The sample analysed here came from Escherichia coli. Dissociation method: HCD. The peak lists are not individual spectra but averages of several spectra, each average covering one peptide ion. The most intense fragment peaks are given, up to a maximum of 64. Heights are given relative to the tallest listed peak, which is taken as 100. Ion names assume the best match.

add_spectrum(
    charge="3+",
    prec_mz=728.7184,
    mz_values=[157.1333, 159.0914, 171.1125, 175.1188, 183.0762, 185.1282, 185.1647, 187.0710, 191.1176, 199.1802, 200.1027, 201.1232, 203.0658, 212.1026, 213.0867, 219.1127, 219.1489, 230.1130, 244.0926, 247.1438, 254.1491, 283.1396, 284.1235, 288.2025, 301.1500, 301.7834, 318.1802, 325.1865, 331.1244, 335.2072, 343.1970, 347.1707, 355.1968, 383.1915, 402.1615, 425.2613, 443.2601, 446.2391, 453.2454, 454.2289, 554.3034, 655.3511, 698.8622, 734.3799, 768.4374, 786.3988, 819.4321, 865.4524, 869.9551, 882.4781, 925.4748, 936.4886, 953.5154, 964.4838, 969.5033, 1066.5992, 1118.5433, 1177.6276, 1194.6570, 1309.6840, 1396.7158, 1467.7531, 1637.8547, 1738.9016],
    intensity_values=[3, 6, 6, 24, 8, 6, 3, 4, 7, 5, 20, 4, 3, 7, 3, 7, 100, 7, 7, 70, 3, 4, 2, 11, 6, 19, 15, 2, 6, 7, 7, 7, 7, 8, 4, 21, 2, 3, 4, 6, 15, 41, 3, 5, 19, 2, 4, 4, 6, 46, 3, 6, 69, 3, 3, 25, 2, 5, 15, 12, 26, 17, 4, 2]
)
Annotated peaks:
- int. LA-CO, 157.1333
- int. GL, 171.1125
- y1, 175.1188
- int. LA, 185.1282
- int. FA-CO, 191.1176
- int. AQ, 200.1027
- int. SD, 203.0658
- int. QT-H2O, 212.1026
- int. FA, 219.1127
- a2, 219.1489
- int. QT, 230.1130
- int. DQ, 244.0926
- b2, 247.1438
- int. AQT-H2O, 283.1396
- y2, 288.2025
- int. AQT, 301.1500
- b3, 318.1802
- int. SDQ, 331.1244
- int. TGLA, 343.1970
- int. FAQ, 347.1707
- int. ASDQ, 402.1615
- y3, 425.2613
- b4, 446.2391
- y4, 554.3034
- y5, 655.3511
- y12++, 698.8622
- y13++, 734.3799
- y6, 768.4374
- y15++, 819.4321
- y7-NH3, 865.4524
- y16++, 869.9551
- y7, 882.4781
- y17-NH3++, 925.4748
- y8-NH3, 936.4886
- y8, 953.5154
- y18++, 969.5033
- y9, 1066.5992
- b11, 1118.5433
- y10-NH3, 1177.6276
- y10, 1194.6570
- y11, 1309.6840
- y12, 1396.7158
- y13, 1467.7531
- y15, 1637.8547
- y16, 1738.9016
Proposed peptides:
- VFAQTGLASDQLANLTEHIR	confident, 99%
Explained intensity: 87%
Bonds covered: 17 of 19
Order not fixed by the main ion series: V1-F2, G6-L7